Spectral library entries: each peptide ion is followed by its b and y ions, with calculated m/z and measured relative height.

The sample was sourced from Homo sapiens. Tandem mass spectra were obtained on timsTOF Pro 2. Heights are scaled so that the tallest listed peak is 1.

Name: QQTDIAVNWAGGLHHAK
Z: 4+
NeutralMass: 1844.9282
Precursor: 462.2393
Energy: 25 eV
MZ: [257.1244, 488.7592, 492.2677, 545.7807, 586.2831, 657.3203, 662.3733, 719.3947, 756.3887, 790.4318, 976.5112]
rel: [0.554, 0.726, 1.000, 0.599, 0.357, 0.057, 0.293, 0.688, 0.465, 0.580, 0.668]
annotation: ["b2", "y9++", "y4", "y10++", "b5", "b6", "y6", "y7", "b7", "y8", "y9"]

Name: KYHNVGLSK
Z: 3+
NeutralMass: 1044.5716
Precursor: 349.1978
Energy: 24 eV
MZ: [234.1448, 404.2504, 429.2245, 459.2456, 543.2674, 617.3617, 699.3573, 754.4206]
rel: [0.865, 0.674, 0.610, 1.000, 0.702, 0.652, 0.340, 0.312]
annotation: ["y2", "y4", "b3", "y8++", "b4", "y6", "b6", "y7"]

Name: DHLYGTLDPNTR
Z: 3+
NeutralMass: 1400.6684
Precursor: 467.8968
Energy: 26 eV
MZ: [253.0931, 366.1772, 390.2096, 458.2140, 487.2623, 529.2405, 586.2620, 602.2892, 687.3097, 715.3734, 915.4207]
rel: [0.570, 1.000, 0.341, 0.904, 0.896, 0.437, 0.393, 0.808, 0.511, 0.830, 0.474]
annotation: ["b2", "b3", "y3", "b8++", "y4", "b4", "b5", "y5", "b6", "y6", "b8"]

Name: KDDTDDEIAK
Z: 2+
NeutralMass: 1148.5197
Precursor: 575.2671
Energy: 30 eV
MZ: [218.1499, 331.2340, 359.1561, 575.2308, 575.3035, 690.2577, 690.3304, 791.3781, 819.3003, 906.4051, 932.3843, 1003.4214, 1021.4320]
rel: [0.577, 0.748, 0.561, 0.163, 1.000, 0.789, 0.634, 0.585, 0.724, 0.626, 0.398, 0.512, 0.325]
annotation: ["y2", "y3", "b3", "b5", "y5", "b6", "y6", "y7", "b7", "y8", "b8", "b9", "y9"]

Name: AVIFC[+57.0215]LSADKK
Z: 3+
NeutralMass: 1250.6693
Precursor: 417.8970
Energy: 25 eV
MZ: [275.2078, 390.2347, 548.3038, 661.3879, 821.4186, 968.4870]
rel: [1.000, 0.862, 0.664, 0.939, 0.802, 0.672]
annotation: ["y2", "y3", "y5", "y6", "y7", "y8"]

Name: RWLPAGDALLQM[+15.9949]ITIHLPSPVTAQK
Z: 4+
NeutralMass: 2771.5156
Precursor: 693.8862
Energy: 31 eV
MZ: [277.1659, 434.2272, 447.2562, 456.2718, 490.7693, 624.3616, 643.3774, 646.3721, 681.3831, 702.9141, 730.4094, 776.4318, 796.4100, 827.4622, 840.4611, 867.4471, 897.0031, 940.5462, 953.5452, 980.5312, 989.0637, 1075.0879, 1077.6051, 1214.1644, 1215.6749]
rel: [0.375, 0.612, 0.488, 0.413, 0.506, 0.519, 0.394, 0.431, 0.162, 1.000, 0.519, 0.681, 0.562, 0.500, 0.719, 0.663, 0.669, 0.281, 0.238, 0.663, 0.456, 0.538, 0.356, 0.056, 0.238]
annotation: ["b4++", "b8++", "y4", "b3", "b9++", "b5", "y6", "y12++", "b6", "y13++", "y7", "y14++", "b7", "y8", "y15++", "b8", "y16++", "y9", "y17++", "b9", "y18++", "y20++", "y10", "b22++", "y23++"]